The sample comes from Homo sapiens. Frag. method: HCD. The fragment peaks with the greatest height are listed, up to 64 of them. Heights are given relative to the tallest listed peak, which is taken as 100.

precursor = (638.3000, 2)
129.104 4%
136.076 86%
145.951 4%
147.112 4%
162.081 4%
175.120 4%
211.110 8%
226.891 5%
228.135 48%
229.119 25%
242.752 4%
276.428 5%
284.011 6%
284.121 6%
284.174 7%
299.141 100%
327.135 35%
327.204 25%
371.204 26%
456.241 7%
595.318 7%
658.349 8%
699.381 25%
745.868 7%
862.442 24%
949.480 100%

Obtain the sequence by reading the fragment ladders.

The precursor appears at m/z 638.3000 with charge 2+; its neutral mass is 1274.585 Da.

y series, read from the C-terminus, starting from water plus a proton (19.018):
y1 147.112: +128.094 = K
y2 284.174: +137.062 = H
y3 371.204: +87.030 = S
y 699.381: +328.177 = an unassigned stretch
y 862.442: +163.061 = Y
y 949.480: +87.038 = S
End of the y ladder to MH+: 326.11 = tentatively Y + Y

Partial sequence: (326.11 Da)SY(328.177 Da)SHK.

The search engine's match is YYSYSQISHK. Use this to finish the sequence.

Gap 326.11 -> YY (326.127)
Gap 328.177 -> SQI (328.175)
Total: 1274.593 Da calculated, 1274.585 Da from the precursor.

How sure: 90%
Peak labels: 299.141 -> a(2), 949.480 -> y(8), 136.076 -> imm(Y), 327.135 -> b(2), 371.204 -> y(3), 699.381 -> y(6), 862.442 -> y(7), 284.174 -> y(2), 595.318 -> y(5)-NH3, 129.104 -> y(1)-H2O, 147.112 -> y(1)